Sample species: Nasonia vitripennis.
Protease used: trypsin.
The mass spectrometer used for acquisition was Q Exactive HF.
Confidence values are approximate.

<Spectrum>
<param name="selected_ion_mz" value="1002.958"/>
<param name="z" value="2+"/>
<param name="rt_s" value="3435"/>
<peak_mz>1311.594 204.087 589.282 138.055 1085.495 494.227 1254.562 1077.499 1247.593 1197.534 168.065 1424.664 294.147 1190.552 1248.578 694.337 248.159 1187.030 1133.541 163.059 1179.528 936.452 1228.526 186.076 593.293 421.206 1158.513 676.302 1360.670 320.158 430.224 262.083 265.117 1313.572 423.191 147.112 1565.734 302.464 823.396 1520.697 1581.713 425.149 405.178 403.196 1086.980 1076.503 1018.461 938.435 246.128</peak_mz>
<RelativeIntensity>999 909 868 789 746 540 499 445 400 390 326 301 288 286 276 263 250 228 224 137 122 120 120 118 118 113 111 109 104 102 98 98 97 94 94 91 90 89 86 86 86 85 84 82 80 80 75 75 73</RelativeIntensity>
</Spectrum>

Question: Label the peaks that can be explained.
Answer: 147.112 y1+, 294.147 y2+, 423.191 y3+, 494.227 y4+, 593.293 y5+, 694.337 y6+, 1197.534 y10+, 1254.562 y11+, 1424.664 y13+, 320.158 b3+, 421.206 b4+, 405.178 y3-H2O+, 430.224 y4-CH4SO+, 1133.541 y10-CH4SO+, 1179.528 y10-H2O+, 1247.593 y12-CH4SO+, 1360.670 y13-CH4SO+, 1520.697 y14-CH4SO+, 403.196 b4-H2O+, 676.302 b6-H2O+, 425.149 internal YTC[Carbamidomethyl]

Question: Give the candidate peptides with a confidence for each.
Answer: GVYTC[Carbamidomethyl]LGGPNYETVAEM[Oxidation]K
How sure: very high, 99%

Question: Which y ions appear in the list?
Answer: y1, y2, y3, y4, y5, y6, y10, y11 and y13.

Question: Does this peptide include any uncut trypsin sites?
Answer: No, none.